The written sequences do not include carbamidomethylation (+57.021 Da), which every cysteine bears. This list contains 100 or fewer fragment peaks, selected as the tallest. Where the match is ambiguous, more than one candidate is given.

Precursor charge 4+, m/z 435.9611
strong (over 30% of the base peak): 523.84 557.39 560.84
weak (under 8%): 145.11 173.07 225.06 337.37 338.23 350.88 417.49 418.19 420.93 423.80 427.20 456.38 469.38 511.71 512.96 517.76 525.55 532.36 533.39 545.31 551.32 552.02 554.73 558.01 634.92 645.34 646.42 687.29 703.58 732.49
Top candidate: ATYHEDITHYSYIK
How sure: 0.95
Could also be: none in contention
Modified residues: none
Chemical formula: C80H113N19O25
Matched intensity: 55%
Bonds covered: 6 of 13
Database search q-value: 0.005
Measured neutral mass: 1739.815 Da
Assigned peaks: 512.96 y8(2+), 634.92 y10(2+) +ED, 469.38 y11(3+) +H, 523.84 y12(3+) +Y, 557.39 y13(3+) +T, 173.07 b2 +AT, 532.36 b13(3+)

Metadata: Sample: Ceratopteris richardii. Digested with trypsin. The instrument used was Orbitrap Fusion. Low-resolution MS/MS; allow 0.5 m/z on fragment masses.